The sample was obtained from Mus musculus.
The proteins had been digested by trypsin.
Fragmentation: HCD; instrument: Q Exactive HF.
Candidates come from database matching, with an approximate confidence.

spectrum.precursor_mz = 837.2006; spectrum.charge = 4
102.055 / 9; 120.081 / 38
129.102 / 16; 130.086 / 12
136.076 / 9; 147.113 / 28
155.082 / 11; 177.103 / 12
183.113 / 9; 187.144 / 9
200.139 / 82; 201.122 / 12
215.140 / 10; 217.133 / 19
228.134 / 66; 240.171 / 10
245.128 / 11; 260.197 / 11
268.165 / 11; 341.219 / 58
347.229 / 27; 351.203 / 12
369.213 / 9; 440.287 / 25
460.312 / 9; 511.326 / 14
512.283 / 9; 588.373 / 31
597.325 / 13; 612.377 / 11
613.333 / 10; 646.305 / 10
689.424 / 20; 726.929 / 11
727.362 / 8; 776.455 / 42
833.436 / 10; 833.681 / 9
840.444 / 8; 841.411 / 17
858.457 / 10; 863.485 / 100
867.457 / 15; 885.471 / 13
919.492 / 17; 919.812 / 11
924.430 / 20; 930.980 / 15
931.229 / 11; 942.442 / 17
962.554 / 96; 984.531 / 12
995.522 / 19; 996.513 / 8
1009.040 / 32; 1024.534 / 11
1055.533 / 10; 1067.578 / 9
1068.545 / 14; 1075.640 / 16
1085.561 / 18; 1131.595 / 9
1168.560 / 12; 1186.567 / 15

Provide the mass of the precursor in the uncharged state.
With 1.00728 as the proton mass, (m/z − 1.00728) × 4 = 3344.773 Da.

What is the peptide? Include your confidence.
NILVATGSEVTPFPGITIDEDTIVSSTGALSLK [99%]

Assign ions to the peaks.
147.113 y1, 260.197 y2, 347.229 y3, 460.312 y4, 588.373 y6, 689.424 y7, 776.455 y8, 863.485 y9, 962.554 y10, 1075.640 y11, 1009.040 y20(2+), 228.134 b2, 341.219 b3, 440.287 b4, 511.326 b5, 612.377 b6, 885.471 b9, 984.531 b10, 129.102 y1-H2O, 130.086 y1-NH3, 867.457 b9-H2O, 1067.578 b11-H2O, 1068.545 b11-NH3, 200.139 a2, 155.082 int. PG, 183.113 int. VT-H2O, 187.144 int. IT-CO, 201.122 int. VT, 215.140 int. IT, 217.133 int. PF-CO, 245.128 int. PF, 268.165 int. PGI, 369.213 int. PGIT, 597.325 int. PGITID, 613.333 int. PFPGIT, 102.055 immonium E, 120.081 immonium F

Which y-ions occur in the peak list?
y1, y2, y3, y4, y6, y7, y8, y9, y10, y11 and y20.

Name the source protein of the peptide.
Dihydrolipoyl dehydrogenase, mitochondrial (Dld, O08749), residues 178 to 210.